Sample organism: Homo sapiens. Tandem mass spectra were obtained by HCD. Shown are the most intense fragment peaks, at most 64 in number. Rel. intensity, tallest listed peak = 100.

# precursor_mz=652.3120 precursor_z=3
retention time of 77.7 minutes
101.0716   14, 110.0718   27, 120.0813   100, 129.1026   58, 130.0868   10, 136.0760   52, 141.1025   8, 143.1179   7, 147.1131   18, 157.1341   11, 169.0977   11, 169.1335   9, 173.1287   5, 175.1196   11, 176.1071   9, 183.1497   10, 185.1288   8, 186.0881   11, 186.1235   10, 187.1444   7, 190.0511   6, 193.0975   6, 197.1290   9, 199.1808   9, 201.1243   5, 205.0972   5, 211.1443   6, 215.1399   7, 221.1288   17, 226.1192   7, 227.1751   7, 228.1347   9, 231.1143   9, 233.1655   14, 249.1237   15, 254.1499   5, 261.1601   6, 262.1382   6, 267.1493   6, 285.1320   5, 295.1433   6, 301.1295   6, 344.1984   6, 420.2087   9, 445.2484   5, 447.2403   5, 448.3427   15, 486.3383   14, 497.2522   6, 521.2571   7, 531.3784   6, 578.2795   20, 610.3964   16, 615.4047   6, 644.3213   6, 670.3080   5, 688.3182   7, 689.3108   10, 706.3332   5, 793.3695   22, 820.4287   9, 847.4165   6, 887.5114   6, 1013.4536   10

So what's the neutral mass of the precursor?
The calculation (m/z − 1.00728) × 3 returns 1953.914 Da.

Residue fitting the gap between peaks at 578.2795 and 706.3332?
The spacing comes out at 128.0537. That corresponds to glutamine (Q), residue mass 128.0586.

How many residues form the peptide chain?
Residue count: 18.

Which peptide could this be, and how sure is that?
  FTLTFFGQGYSQGTGTDK [99%]

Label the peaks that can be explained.
120.0813 (immonium F), 129.1026 (y1-H2O), 136.0760 (immonium Y), 793.3695 (y8), 578.2795 (y6), 147.1131 (y1), 221.1288 (a2), 249.1237 (b2), 101.0716 (immonium Q), 186.0881 (GQ internal), 130.0868 (y1-NH3), 1013.4536 (y10), 689.3108 (y7-NH3), 197.1290 (TL-H2O internal), 231.1143 (b2-H2O), 420.2087 (y4), 521.2571 (y5), 187.1444 (TL-CO internal), 215.1399 (TL internal), 267.1493 (FF-CO internal), 295.1433 (FF internal), 344.1984 (b3-H2O), 262.1382 (y2), 706.3332 (y7), 205.0972 (FG internal), 445.2484 (b4-H2O)

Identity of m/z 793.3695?
The ion y8 accounts for m/z 793.3695: the last 8 residues (SQGTGTDK), charge 1+.